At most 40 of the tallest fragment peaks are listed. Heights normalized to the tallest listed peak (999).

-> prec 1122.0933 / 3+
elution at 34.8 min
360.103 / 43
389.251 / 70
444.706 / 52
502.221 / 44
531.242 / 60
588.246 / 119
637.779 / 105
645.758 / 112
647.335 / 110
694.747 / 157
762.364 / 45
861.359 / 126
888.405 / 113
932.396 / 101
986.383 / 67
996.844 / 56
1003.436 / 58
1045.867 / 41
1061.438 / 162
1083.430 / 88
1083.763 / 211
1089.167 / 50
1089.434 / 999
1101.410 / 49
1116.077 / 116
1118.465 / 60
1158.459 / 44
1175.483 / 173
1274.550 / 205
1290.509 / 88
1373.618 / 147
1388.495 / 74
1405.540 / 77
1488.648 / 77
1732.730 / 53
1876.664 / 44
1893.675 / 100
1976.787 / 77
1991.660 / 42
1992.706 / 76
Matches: {"KTGEDTNDAENVVDEDEDGDDDGS(ph)DEENKK": 0.99}
Mods: phosphorylation on S24
Cleavages seen: 15 of 29
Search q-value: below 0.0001
Precursor neutral mass: 3363.258 Da
Residues the ladder does not order: K1-D5, T6-D8, E15-D16, E17-D18, G19-D21, G23-S24, N28-K30
Labelled peaks: {"y3 +NKK": 389.25, "y5 +EE": 647.34, "y6 +D": 762.36, "y8 +GS(ph)": 986.38, "y9 +D": 1101.41, "y12 +GDD": 1388.50, "y12 2+": 694.75, "y17": 1991.66, "y18 2+ +V": 1045.87, "b5": 531.24, "b8 +TND": 861.36, "b9 +A": 932.40, "b10 +E": 1061.44, "b11 +N": 1175.48, "b11 2+": 588.25, "b12 +V": 1274.55, "b12 2+": 637.78, "b13 +V": 1373.62, "b14 +D": 1488.65, "b16 +ED": 1732.73, "b18 +ED": 1976.79, "y8-H3PO4": 888.41, "y8-H3PO4 2+": 444.71, "y9-H3PO4": 1003.44, "y9-H3PO4 2+": 502.22, "y10-H3PO4": 1118.47, "y12-H3PO4": 1290.51, "y12-H3PO4 2+": 645.76, "y13-H3PO4": 1405.54, "y17-H3PO4": 1893.68, "b11-NH3": 1158.46, "precursor-H3PO4 3+": 1089.43, "int DED": 360.10}

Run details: Origin (species): Arabidopsis thaliana. Enzymatic digestion was performed using trypsin. Measured on Q Exactive (HCD).